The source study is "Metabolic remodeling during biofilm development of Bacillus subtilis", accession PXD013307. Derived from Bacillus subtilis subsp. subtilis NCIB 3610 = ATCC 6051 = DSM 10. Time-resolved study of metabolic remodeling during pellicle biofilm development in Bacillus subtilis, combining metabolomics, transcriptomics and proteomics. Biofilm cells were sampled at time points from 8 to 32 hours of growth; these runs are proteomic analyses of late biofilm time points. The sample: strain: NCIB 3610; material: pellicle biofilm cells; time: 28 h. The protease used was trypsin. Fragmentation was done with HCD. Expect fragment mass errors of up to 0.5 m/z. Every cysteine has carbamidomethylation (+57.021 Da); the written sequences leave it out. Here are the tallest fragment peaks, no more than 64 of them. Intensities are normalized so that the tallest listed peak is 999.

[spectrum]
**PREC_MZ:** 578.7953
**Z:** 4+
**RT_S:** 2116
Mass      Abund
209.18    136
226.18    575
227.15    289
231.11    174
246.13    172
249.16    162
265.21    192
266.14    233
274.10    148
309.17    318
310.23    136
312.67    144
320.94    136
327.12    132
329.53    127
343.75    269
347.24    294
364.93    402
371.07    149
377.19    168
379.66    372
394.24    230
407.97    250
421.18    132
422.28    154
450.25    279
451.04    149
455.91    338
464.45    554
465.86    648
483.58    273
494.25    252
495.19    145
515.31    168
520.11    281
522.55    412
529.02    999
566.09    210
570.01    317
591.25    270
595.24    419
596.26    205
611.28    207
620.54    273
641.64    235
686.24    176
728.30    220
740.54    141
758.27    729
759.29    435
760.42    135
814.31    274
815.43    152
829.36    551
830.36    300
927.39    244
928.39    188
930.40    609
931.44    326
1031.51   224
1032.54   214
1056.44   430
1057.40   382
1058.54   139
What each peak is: [(246.13, "y2"), (347.24, "y3"), (494.25, "y4"), (595.24, "y5"), (758.27, "y6"), (829.36, "y7"), (930.40, "y8"), (465.86, "y8++"), (1031.51, "y9"), (266.14, "b2"), (394.24, "b3"), (686.24, "b5"), (343.75, "b5++"), (814.31, "b7"), (927.39, "b8"), (464.45, "b8++"), (1056.44, "b9"), (529.02, "b9++"), (379.66, "y6++ or b6++"), (596.26, "y5 iso1"), (759.29, "y6 iso1"), (815.43, "b7 iso1"), (830.36, "y7 iso1"), (931.44, "y8 iso1")]
Interpretation: KHQYEAGLEPQTTAYTFTVK
Estimated confidence: high, 99%
Molecular formula: C105H158N26O33
Calculated mass: 2311.1485 Da
Share of listed intensity explained: 51%
Protein: D-alanine aminotransferase (dat, O07597)
Residues: 99-118
Protein's organism: Bacillus subtilis
Neutral mass: 2311.152 Da